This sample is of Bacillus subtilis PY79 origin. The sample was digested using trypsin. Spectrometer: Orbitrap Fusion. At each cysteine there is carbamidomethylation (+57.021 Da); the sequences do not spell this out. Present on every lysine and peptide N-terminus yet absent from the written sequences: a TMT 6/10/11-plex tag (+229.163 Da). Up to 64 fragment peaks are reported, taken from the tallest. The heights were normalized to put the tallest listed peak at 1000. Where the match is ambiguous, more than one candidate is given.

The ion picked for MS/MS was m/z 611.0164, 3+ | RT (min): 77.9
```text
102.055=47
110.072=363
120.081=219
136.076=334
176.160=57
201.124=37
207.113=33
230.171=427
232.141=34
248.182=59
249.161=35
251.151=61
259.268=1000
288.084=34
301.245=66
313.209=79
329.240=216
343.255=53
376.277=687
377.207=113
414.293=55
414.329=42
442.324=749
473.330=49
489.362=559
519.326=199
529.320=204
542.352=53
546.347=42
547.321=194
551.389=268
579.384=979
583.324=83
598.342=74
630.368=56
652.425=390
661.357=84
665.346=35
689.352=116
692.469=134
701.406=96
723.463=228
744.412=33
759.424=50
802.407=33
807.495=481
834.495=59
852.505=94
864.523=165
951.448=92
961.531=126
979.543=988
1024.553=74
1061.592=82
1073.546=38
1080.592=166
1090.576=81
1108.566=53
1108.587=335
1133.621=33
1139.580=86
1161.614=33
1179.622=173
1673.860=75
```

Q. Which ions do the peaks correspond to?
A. 376.277 = y1 +K, 489.362 = y2 +L, 652.425 = y3 +Y, 723.463 = y4 +A, 852.505 = y5 +E, 1024.553 = y7 +GD, 1139.580 = y8 +D, 329.240 = b1 +V, 442.324 = b2 +L, 579.384 = b3 +H, 692.469 = b4 +L, 807.495 = b5 +D, 864.523 = b6 +G, 979.543 = b7 +D, 1108.587 = b8 +E, 1179.622 = b9 +A, 834.495 = y5-H2O, 961.531 = b7-H2O, 1090.576 = b8-H2O, 1161.614 = b9-H2O, 301.245 = a1, 414.329 = a2, 551.389 = a3, 1080.592 = a8, 251.151 = int. LH, 288.084 = int. DGD, 102.055 = immonium E, 110.072 = immonium H, 136.076 = immonium Y, 230.171 = whole tag

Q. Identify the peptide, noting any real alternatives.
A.
  VLHLDGDEAYLK [high, 99%]

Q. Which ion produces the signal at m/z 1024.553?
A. The ion at m/z 1024.553 is y7, corresponding to the last 7 residues (GDEAYLK), charge 1+.

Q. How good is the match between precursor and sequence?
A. Against the calculated m/z of 611.0170, the error is -1.0 ppm.

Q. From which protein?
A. Sporulation-specific protease YabG (yabG, P37548), residues 111 to 122.

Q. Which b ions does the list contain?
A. b1, b2, b3, b4, b5, b6, b7, b8 and b9.